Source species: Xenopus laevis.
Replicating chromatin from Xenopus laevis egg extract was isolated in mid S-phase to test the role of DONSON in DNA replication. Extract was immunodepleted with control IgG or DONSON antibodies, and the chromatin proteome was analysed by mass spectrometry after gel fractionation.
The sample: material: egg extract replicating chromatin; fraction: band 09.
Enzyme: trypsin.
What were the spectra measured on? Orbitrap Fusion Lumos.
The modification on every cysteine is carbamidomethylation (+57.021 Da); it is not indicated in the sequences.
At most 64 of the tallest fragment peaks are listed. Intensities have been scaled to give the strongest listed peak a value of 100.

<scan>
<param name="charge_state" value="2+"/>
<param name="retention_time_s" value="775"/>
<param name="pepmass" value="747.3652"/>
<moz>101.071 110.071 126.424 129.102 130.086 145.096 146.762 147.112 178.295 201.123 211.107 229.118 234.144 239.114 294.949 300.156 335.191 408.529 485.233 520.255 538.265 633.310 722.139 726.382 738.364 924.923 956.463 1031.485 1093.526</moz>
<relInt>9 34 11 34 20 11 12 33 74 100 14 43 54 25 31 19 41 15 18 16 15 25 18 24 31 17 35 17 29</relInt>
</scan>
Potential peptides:
* EVATHTEQIQTSK + a sodium ion in place of a proton (+21.982 Da) (site open) (0.90)
Measured neutral mass: 1492.716 Da
Ion assignments: 101.071 (Q immonium), 110.071 (H immonium), 129.102 (y1-H2O), 130.086 (y1-NH3), 147.112 (y1), 201.123 (a2), 211.107 (b2-H2O), 229.118 (b2), 234.144 (y2), 239.114 (internal-TH), 300.156 (b3), 335.191 (y3), 520.255 (b5-H2O), 538.265 (b5), 633.310 (y11²⁺), 738.364 (parent-H2O²⁺), 956.463 (y8), 1031.485 (b9), 1093.526 (y9)